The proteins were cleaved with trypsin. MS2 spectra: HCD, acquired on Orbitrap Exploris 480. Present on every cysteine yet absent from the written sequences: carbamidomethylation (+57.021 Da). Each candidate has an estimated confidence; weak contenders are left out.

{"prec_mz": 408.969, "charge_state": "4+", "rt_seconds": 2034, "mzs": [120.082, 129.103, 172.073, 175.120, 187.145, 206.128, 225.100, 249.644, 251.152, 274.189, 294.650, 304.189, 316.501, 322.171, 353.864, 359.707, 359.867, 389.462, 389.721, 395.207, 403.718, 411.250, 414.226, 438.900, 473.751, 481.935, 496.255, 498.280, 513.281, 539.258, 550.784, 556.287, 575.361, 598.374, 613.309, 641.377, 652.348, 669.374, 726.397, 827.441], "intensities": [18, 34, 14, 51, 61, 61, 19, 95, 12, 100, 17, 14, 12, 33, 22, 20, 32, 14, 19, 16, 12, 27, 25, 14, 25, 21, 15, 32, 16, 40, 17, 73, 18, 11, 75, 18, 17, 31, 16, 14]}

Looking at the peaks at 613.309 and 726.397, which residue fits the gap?
For a gap of 113.088, the match is leucine or isoleucine (L/I), with residue mass 113.084.

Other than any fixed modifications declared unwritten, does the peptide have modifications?
Yes, the following: carbamylation on the N-terminus.

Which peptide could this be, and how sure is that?
[+43.0058]-QLRDLHTLDSHVR, probability 85%

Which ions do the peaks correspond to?
172.073 is b1, 175.120 is y1, 206.128 is y3 2+, 225.100 is internal SH, 249.644 is y4 2+, 251.152 is internal LH, 274.189 is y2, 322.171 is y8 3+, 359.867 is y9 3+, 395.207 is b6-NH3 2+, 403.718 is b6 2+, 411.250 is y3, 414.226 is y7 2+, 473.751 is y8-H2O 2+, 498.280 is y4, 539.258 is b4-NH3, 556.287 is b4, 613.309 is y5, 641.377 is a5, 652.348 is b5-NH3, 669.374 is b5, 726.397 is y6, 827.441 is y7

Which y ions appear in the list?
y1, y2, y3, y4, y5, y6, y7, y8 and y9.